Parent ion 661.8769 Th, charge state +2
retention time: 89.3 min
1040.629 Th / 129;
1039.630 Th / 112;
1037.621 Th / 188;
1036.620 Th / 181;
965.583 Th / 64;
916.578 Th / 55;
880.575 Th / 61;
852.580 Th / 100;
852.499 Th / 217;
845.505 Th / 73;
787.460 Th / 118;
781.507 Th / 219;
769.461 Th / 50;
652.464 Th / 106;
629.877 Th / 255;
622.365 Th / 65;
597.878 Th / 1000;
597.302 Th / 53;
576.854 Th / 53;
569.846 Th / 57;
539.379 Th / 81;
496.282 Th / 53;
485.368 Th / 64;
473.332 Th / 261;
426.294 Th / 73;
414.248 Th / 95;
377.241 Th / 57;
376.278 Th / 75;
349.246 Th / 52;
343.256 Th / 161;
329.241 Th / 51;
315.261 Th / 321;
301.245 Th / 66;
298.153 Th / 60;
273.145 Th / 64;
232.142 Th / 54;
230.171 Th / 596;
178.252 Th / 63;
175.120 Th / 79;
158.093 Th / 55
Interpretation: [TMT6plex]-IM[Oxidation]ILEVM[Oxidation]GR (probable)
PTMs: a TMT 6/10/11-plex tag on the N-terminus, oxidation on M2 and oxidation on M7 | Formula: C54[13C]4H104N13[15N]O16S2 | Calculated mass: 1321.7301 Da | Precursor mass error: +6.9 ppm | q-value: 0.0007 | Precursor neutral mass: 1321.739 Da
Assigned peaks: y1 (175.12), y2 (232.14), b1 (343.26), b5 (845.51), y1-NH3 (158.09), y4-CH4SO (414.25), y7-CH4SO (769.46), b2-CH4SO (426.29), b3-CH4SO (539.38), b4-CH4SO (652.46), b5-CH4SO (781.51), b6-CH4SO (880.58), a1 (315.26), prec-CH4SO(2+) (629.88), intact tag (230.17)

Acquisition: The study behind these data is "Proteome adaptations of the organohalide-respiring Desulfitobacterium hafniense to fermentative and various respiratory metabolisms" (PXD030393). Species of origin: Desulfitobacterium hafniense DCB-2. Conditions of this sample: strain: DCB-2; material: cells; extract: OFF-Gel peptide fraction; fraction: 07. The protease used was trypsin. Measured on Orbitrap Fusion Lumos (HCD).